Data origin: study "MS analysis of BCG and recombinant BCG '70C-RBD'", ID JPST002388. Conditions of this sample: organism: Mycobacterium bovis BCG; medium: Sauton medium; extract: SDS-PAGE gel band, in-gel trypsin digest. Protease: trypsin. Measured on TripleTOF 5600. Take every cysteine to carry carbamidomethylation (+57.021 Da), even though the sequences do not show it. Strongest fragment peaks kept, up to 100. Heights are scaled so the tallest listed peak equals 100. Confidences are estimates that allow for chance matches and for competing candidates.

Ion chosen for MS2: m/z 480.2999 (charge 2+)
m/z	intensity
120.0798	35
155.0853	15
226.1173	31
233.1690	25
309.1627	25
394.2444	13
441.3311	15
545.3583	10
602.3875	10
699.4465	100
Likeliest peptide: FLPGATILK, highly likely
Molecular formula: C47H78N10O11; Calculated mass: 958.5852 Da; Bonds covered: 3 of 8; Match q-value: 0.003; Order not shown by the fragments: F1-L2, A5-K9
What each peak is: {"y5": 545.3583, "y6": 602.3875, "y7": 699.4465, "a2": 233.1690, "PGA internal": 226.1173, "imm. F": 120.0798}